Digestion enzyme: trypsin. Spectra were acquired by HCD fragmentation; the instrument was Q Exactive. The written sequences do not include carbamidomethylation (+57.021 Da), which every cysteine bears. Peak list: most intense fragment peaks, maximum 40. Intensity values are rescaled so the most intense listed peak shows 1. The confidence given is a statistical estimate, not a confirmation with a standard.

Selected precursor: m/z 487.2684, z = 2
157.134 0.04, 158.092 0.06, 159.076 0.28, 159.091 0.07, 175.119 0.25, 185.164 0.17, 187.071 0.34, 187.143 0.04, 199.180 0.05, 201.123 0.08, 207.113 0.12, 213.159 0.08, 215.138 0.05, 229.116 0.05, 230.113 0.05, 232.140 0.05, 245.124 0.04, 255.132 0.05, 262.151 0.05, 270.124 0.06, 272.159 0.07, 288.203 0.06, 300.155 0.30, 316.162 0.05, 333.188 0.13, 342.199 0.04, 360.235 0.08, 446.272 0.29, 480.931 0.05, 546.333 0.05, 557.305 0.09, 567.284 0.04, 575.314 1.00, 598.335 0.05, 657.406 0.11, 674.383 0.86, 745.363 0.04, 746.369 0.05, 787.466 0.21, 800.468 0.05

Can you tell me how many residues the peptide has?
The peptide is 9 residues long.

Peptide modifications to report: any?
No, nothing to report.

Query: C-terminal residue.
Arginine (R)

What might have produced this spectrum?
DALVEIASR
Confidence: confident

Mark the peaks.
158.092 [y_1-NH3]; 159.076 [a_2]; 175.119 [y_1]; 185.164 [int. LV-CO]; 187.071 [b_2]; 201.123 [int. VE-CO]; 213.159 [int. LV]; 229.116 [int. VE]; 245.124 [y_2-NH3]; 262.151 [y_2]; 272.159 [a_3]; 300.155 [b_3]; 316.162 [y_3-NH3]; 333.188 [y_3]; 342.199 [int. LVE]; 446.272 [y_4]; 557.305 [y_5-H2O]; 575.314 [y_5]; 674.383 [y_6]; 787.466 [y_7]

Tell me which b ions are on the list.
b2 and b3.

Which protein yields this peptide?
KH domain-containing protein At4g18375-like (LOC104238535, A0A1U7XXF7, Nicotiana sylvestris), residues 461 to 469; it is shared, with other genes numbering 2.